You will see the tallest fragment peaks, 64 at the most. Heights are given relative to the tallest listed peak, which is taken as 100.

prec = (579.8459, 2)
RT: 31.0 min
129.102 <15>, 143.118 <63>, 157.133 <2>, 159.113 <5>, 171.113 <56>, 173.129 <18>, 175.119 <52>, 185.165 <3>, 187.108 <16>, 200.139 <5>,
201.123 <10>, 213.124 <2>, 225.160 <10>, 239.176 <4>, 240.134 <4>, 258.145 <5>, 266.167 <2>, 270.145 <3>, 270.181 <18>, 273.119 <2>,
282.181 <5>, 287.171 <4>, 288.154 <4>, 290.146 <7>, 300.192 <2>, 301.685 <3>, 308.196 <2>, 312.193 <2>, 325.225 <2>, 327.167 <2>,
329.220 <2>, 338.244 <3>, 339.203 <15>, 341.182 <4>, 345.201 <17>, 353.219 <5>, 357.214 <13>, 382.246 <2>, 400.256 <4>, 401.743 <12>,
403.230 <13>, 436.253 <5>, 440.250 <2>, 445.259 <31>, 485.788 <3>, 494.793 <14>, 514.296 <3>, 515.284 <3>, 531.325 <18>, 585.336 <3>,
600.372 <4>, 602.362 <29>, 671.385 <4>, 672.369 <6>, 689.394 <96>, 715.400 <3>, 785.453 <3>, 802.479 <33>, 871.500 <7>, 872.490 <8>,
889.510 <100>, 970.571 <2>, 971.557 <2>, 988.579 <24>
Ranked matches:
* GLVSLSAKIDR, 0.99
Modified residues: none | Elemental formula: C50H91N15O16 | Calculated monoisotopic mass: 1157.6768 Da | Intensity explained: 90% | Bonds covered: 9 of 10 | Measured neutral mass: 1157.677 Da
Ions assigned: 175.119 = y1; 290.146 = y2; 403.230 = y3; 531.325 = y4; 602.362 = y5; 301.685 = y5(2+); 689.394 = y6; 345.201 = y6(2+); 802.479 = y7; 401.743 = y7(2+); 889.510 = y8; 445.259 = y8(2+); 988.579 = y9; 494.793 = y9(2+); 171.113 = b2; 270.181 = b3; 357.214 = b4; 273.119 = y2-NH3; 514.296 = y4-NH3; 585.336 = y5-NH3; 671.385 = y6-H2O; 672.369 = y6-NH3; 785.453 = y7-NH3; 871.500 = y8-H2O; 872.490 = y8-NH3; 436.253 = y8-H2O(2+); 970.571 = y9-H2O; 971.557 = y9-NH3; 485.788 = y9-H2O(2+); 339.203 = b4-H2O; 143.118 = a2; 329.220 = a4; 159.113 = int VS-CO; 173.129 = int SL-CO; 187.108 = int VS; 200.139 = int AK; 201.123 = int SL; 270.145 = int SLS-H2O; 282.181 = int LVS-H2O; 287.171 = int SAK; 288.154 = int SLS; 300.192 = int LVS; 400.256 = int LSAK

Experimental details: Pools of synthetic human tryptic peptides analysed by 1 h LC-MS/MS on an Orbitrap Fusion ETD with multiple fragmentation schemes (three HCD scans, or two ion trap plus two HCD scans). Experimental condition: run type: standard. Fragmentation technique: HCD. Source: synthetic peptides.